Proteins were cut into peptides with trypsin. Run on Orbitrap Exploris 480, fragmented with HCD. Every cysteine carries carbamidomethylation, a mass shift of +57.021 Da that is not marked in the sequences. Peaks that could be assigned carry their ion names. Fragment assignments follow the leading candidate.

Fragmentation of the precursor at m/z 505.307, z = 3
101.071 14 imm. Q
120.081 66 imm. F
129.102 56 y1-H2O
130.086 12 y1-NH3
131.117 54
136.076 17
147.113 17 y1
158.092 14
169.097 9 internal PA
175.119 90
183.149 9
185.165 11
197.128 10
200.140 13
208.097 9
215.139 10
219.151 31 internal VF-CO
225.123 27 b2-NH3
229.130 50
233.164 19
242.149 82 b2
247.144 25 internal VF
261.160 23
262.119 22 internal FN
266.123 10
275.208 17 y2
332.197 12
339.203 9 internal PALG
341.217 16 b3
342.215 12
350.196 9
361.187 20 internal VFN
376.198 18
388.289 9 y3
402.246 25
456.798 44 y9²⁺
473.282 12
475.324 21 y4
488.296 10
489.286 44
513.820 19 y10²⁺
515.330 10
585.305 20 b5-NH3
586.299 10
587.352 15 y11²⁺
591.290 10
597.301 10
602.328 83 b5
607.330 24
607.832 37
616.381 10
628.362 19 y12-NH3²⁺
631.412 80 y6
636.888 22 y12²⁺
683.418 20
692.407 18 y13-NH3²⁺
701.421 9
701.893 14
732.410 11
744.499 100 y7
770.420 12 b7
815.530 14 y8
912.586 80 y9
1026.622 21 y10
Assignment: LQVFNPALGVSLKK (confidence 99%)
Modifications: none
Elemental formula: C71H120N18O18
Bonds covered: 11 of 13
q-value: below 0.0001
Order not shown by the fragments: L1-Q2, G9-V10